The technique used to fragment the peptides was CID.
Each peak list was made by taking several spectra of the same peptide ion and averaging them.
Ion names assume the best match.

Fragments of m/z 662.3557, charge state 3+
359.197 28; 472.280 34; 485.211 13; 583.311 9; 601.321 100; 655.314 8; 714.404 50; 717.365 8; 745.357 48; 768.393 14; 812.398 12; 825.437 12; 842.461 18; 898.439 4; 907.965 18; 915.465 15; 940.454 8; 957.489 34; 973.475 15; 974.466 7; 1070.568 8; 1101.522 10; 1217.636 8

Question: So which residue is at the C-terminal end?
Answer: Arginine [R].

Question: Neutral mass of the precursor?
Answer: 1984.045 Da, where the mass equals 3 times (m/z − 1.00728).

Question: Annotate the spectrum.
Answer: 359.197 = y3+, 472.280 = y4+, 601.321 = y5+, 714.404 = y6+, 842.461 = y7+, 957.489 = y8+, 1070.568 = y9+, 1217.636 = y10+, 907.965 = y15++, 655.314 = b6+, 768.393 = b7+, 915.465 = b8+, 583.311 = y5-H2O+, 825.437 = y7-NH3+, 940.454 = y8-NH3+, 898.439 = b8-NH3+, 485.211 = int(PLNC(+57.02)), 745.357 = int(PLNC(+57.02)IF)

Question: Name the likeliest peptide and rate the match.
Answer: GIPLNC(+57.02)IFIDQLELPSR (confidence 0.99)

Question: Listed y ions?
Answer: y3, y4, y5, y6, y7, y8, y9, y10 and y15.

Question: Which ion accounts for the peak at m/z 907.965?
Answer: m/z 907.965, ion y15++, the last 15 residues (PLNCIFIDQLELPSR), charge 2+.